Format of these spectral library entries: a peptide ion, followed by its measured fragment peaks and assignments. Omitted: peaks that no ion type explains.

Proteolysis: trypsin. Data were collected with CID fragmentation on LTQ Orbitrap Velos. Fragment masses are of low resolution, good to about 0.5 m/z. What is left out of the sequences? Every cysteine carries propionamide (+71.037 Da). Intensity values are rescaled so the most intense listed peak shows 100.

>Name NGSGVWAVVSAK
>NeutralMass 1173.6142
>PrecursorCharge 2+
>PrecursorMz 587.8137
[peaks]
305.08 = 12% y3
398.17 = 13% b5-NH3
404.20 = 11% y4
415.22 = 13% b5
486.39 = 9% y5-NH3
503.39 = 6% y5
574.35 = 15% y6
578.64 = 100% prec-H2O^2
754.37 = 6% b8-NH3
760.47 = 61% y7
761.51 = 13% y7 M+1
853.46 = 6% b9-NH3
859.58 = 6% y8
870.51 = 8% b9
916.56 = 24% y9
917.65 = 7% y9 M+1
1003.67 = 6% y10
Chance of being right: 0.99

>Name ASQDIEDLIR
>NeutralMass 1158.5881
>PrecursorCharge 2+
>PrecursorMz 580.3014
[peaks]
175.11 = 6% y1
288.18 = 14% y2
401.37 = 8% y3
402.22 = 16% b4
487.30 = 9% a5
492.49 = 37% y8-H2O^2
497.26 = 11% b5-H2O
501.40 = 90% y8^2
515.27 = 41% b5
516.40 = 35% y4
517.49 = 5% y4 M+1
545.00 = 23% y9^2
571.49 = 80% prec-H2O^2
626.40 = 6% b6-H2O
644.42 = 18% b6
645.43 = 100% y5
646.42 = 19% y5 M+1
758.50 = 30% y6
759.57 = 9% y6 M+1
854.51 = 5% b8-H2O
872.48 = 12% b8
873.53 = 58% y7
874.50 = 15% y7 M+1
967.67 = 6% b9-H2O
984.51 = 6% y8-NH3
985.54 = 23% b9
986.62 = 4% b9 M+1
1001.61 = 7% y8
Chance of being right: 0.99

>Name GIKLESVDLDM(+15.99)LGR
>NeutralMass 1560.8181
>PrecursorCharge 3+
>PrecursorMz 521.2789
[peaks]
232.09 = 21% y2
345.27 = 29% y3
360.84 = 41% y6^2
418.38 = 49% y7^2
421.91 = 29% b8^2
478.48 = 43% b9^2
492.31 = 39% y4
493.38 = 14% y4 M+1
511.55 = 23% y9^2
541.41 = 19% b5
607.34 = 100% y5
608.43 = 27% y5 M+1
609.55 = 28% b11^2
628.51 = 18% b6
666.08 = 32% b12^2
696.63 = 31% y12^2
720.44 = 23% y6
727.50 = 34% b7
728.55 = 12% b7 M+1
835.46 = 38% y7
836.45 = 14% y7 M+1
842.52 = 50% b8
843.49 = 17% b8 M+1
Chance of being right: 0.99

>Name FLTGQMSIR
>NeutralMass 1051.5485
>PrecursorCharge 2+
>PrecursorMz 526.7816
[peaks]
233.05 = 9% a2
261.19 = 10% b2
362.19 = 3% b3
375.17 = 3% y3
401.36 = 3% b4-H2O
506.31 = 5% y4
507.25 = 2% y4 M+1
517.86 = 100% prec-H2O^2
634.37 = 3% y5
691.31 = 9% y6
692.42 = 3% y6 M+1
792.40 = 46% y7
793.40 = 11% y7 M+1
Chance of being right: 0.99